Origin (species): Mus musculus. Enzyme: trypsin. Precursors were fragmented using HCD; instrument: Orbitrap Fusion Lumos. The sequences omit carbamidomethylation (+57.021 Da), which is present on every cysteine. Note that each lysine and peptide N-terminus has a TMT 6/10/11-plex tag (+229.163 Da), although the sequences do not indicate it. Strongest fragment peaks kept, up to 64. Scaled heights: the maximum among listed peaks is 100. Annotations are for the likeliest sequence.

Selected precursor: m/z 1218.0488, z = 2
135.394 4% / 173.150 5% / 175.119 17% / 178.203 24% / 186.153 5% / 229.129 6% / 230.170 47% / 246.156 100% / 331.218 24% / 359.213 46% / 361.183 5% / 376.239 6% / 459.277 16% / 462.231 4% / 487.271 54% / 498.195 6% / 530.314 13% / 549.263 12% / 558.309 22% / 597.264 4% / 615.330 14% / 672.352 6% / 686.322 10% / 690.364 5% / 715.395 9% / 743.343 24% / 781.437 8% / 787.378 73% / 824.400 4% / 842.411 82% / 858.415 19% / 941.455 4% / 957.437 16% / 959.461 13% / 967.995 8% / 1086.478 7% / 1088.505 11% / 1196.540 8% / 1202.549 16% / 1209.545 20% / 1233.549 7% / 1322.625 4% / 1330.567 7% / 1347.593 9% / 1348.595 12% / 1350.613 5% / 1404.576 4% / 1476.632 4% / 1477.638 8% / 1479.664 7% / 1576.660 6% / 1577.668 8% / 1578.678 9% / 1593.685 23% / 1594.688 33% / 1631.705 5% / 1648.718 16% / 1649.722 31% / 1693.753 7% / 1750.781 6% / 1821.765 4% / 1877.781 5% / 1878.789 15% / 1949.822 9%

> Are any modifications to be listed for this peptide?
No, none.

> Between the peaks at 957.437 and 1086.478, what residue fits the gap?
Between the peaks lies a gap of 129.041, matching glutamate (E), for which the residue mass is 129.043.

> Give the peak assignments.
ion	m/z
y1 +R	175.119
y2 +A	246.156
y3 +D	361.183
y4 +T	462.231
y5 +S	549.263
y6 +H	686.322
y7 +G	743.343
y8 +V	842.411
y9 +D	957.437
y10 +E	1086.478
y11 +F	1233.549
y12 +N	1347.593
y13 +E	1476.632
y14 +T	1577.668
y15 +A	1648.718
y18 +GGD	1877.781
b1 +E	359.213
b2 +Q	487.271
b3 +A	558.309
b4 +G	615.330
b5 +G	672.352
b6 +D	787.378
b7 +A	858.415
b8 +T	959.461
b9 +E	1088.505
b10 +N	1202.549
b13 +FED	1593.685
y2-NH3	229.129
y8-H2O	824.400
y12-NH3	1330.567
y15-NH3	1631.705
b8-H2O	941.455
b13-NH3	1576.660
a1	331.218
a2	459.277
a3	530.314
prec-NH3++	1209.545
cleaved tag	230.170
y12 isotope	1348.595
y14 isotope	1578.678
b13 isotope	1594.688
y15 isotope	1649.722

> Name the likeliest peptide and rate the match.
EQAGGDATENFEDVGHSTDAR
Confidence: firm, 99%

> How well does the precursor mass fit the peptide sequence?
The calculated m/z equals 1218.0491; accordingly, the error equals -0.2 ppm.

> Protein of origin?
Cytochrome b5 (Cyb5a, P56395), residues 53 to 73.

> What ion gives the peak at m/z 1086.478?
You are looking at y10 at m/z 1086.478, which corresponds to the last 10 residues (EDVGHSTDAR), charge 1+.

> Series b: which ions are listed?
b1, b2, b3, b4, b5, b6, b7, b8, b9, b10 and b13.